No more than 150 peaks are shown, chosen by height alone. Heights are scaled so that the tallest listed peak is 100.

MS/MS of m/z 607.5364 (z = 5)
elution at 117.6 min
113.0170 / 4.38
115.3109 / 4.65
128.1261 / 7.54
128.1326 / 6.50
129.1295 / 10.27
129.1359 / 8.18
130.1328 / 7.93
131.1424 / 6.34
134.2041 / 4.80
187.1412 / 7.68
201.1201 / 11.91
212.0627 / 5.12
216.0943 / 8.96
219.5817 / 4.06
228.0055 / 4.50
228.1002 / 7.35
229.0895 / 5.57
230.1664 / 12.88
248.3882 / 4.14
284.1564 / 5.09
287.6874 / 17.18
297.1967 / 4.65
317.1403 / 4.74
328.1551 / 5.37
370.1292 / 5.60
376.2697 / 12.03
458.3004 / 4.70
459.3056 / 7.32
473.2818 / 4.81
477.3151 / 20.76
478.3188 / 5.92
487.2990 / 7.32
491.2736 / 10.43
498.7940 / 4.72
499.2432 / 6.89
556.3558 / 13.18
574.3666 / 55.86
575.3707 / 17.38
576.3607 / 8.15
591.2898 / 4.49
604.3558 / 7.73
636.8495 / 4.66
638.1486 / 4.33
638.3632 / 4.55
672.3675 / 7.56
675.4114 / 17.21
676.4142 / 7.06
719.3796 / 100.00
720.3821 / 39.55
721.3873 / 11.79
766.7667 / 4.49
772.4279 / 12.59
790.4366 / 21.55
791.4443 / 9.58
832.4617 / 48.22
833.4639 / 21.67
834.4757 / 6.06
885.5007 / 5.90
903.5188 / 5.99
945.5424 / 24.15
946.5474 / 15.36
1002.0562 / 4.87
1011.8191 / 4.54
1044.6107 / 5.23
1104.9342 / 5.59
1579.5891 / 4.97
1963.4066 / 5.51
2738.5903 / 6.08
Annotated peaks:
m/z 376.2697: y1
m/z 477.3151: y2
m/z 574.3666: y3
m/z 287.6874: y3^2+
m/z 675.4114: y4
m/z 790.4366: y5
m/z 903.5188: y6
m/z 491.2736: b3
m/z 604.3558: b4
m/z 719.3796: b5
m/z 832.4617: b6
m/z 945.5424: b7
m/z 1044.6107: b8
m/z 459.3056: y2-H2O
m/z 556.3558: y3-H2O
m/z 772.4279: y5-H2O
m/z 885.5007: y6-H2O
m/z 576.3607: a4
m/z 201.1201: internal-IS
m/z 216.0943: internal-TN
m/z 229.0895: internal-NN
m/z 317.1403: internal-TNT
m/z 328.1551: internal-VNN
m/z 230.1664: whole tag
m/z 128.1261: reporter ion
m/z 128.1326: reporter ion
m/z 129.1295: reporter ion
m/z 129.1359: reporter ion
m/z 130.1328: reporter ion
m/z 131.1424: reporter ion
m/z 478.3188: y2 isotope
m/z 575.3707: y3 isotope
m/z 676.4142: y4 isotope
m/z 720.3821: b5 isotope
m/z 721.3873: b5 2nd isotope
m/z 791.4443: y5 isotope
m/z 833.4639: b6 isotope
m/z 946.5474: b7 isotope
Candidate sequences:
* [TMT6plex]-FGGIDILVNNASAISLTNTLDTPTK[TMT6plex] (99%)
Mods: a TMT 6/10/11-plex tag on the N-terminus and a TMT 6/10/11-plex tag on K25; Share of listed intensity explained: 80%; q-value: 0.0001; Precursor neutral mass: 3032.646 Da; Order taken from the database: F1-G3, N9-T19

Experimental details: The sample was taken from Mus musculus. Conditions of this sample: run type: fraction series; material: striatum; mixed conditions: vehicle + L-dopa and sitagliptin + L-dopa; fraction: fraction 01. Digestion enzyme: trypsin. Instrument: Orbitrap Exploris 240, HCD.